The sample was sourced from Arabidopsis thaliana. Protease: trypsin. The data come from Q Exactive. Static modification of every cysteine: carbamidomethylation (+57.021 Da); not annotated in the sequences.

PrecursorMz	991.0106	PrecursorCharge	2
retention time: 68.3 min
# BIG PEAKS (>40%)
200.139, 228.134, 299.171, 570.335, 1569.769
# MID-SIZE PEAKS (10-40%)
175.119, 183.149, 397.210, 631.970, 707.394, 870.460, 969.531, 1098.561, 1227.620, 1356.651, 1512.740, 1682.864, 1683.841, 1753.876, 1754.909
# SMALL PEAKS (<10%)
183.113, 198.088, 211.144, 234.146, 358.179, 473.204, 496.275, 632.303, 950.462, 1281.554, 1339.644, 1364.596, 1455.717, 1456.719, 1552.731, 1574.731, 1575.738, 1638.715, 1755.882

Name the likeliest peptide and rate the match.
1) NIAIGGVQ[Deamidated]EEVYHPNALR	99%

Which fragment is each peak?
  175.119 y1
  200.139 a2
  228.134 b2
  299.171 b3
  570.335 y5
  707.394 y6
  870.460 y7
  969.531 y8
  1098.561 y9
  1227.620 y10
  1339.644 y11-NH3
  1356.651 y11
  1455.717 y12
  1456.719 y12 13C
  1512.740 y13
  1552.731 y14-NH3
  1569.769 y14
  1682.864 y15
  1753.876 y16

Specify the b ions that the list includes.
b2 and b3.

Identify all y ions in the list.
y1, y5, y6, y7, y8, y9, y10, y11, y12, y13, y14, y15 and y16.